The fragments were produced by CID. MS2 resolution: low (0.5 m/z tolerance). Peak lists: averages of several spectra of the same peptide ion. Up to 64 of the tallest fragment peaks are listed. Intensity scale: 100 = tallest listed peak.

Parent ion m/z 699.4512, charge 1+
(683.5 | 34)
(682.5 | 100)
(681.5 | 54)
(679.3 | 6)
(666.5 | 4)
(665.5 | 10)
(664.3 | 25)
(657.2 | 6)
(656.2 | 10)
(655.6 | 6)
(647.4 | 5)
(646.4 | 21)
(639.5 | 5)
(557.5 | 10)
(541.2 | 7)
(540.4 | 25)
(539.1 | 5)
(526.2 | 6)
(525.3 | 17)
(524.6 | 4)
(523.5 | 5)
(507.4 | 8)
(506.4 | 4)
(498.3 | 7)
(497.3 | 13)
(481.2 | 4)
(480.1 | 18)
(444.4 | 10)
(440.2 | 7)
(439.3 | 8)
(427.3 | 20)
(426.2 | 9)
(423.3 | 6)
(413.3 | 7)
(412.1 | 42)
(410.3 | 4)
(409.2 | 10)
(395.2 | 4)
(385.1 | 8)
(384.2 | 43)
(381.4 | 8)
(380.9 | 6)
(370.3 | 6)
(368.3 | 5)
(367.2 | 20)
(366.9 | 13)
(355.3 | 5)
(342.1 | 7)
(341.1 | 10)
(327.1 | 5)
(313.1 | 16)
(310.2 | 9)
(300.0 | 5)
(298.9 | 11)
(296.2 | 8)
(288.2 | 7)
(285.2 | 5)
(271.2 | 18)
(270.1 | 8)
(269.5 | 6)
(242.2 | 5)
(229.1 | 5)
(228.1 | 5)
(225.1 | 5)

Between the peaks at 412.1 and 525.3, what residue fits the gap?
They sit 113.2 apart, and that matches leucine or isoleucine (L/I) (residue mass 113.1).

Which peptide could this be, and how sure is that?
- AALGVLR	0.99

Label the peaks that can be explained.
681.5 -> p-H2O | 384.2 -> a(5) | 412.1 -> b(5) | 525.3 -> b(6) | 313.1 -> b(4) | 497.3 -> a(6) | 444.4 -> y(4) | 413.3 -> b(5) iso1 | 526.2 -> b(6) iso1

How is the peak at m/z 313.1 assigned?
The peak at m/z 313.1 is the ion b(4), which here means the first 4 residues (AALG), charge 1+.

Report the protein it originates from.
Glycine--tRNA ligase beta subunit (glyS, P00961), residues 483 to 489.